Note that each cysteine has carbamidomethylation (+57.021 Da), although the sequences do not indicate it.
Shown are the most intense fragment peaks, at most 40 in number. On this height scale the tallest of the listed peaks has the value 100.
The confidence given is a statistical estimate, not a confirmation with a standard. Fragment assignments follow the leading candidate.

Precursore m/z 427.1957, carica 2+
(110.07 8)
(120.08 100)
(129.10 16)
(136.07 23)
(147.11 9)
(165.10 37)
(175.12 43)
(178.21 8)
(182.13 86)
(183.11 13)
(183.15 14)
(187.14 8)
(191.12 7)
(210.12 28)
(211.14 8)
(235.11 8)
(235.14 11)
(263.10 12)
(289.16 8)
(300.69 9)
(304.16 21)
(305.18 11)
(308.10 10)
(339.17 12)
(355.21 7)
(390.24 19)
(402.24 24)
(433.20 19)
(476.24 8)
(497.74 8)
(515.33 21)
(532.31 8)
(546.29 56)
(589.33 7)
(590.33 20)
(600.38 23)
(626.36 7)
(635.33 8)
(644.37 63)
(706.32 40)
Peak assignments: 120.08 imm F | 129.10 y1-H2O | 147.11 y1 | 308.10 b2 | 433.20 y4 | 546.29 y5 | 706.32 y6
Proposed peptide: FCLNDGK
Reliability: good
Alternative assignments: none
PTMs: only the fixed ones
Elemental formula: C36H56N10O12S
Calculated mass: 852.3800 Da
Error: -3.7 ppm
Explained intensity: 29%
Bonds covered: 4 of 6
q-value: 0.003
From protein: Interphotoreceptor matrix proteoglycan 2 (IMPG2, Q9BZV3)
Residues: 1060-1066
Organism: Homo sapiens
Specificity: one end was not made by the enzyme

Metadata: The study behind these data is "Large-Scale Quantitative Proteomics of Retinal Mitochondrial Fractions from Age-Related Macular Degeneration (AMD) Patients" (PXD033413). The analysed material came from Homo sapiens. The digestion used trypsin. Instrument of acquisition: Orbitrap Fusion Lumos.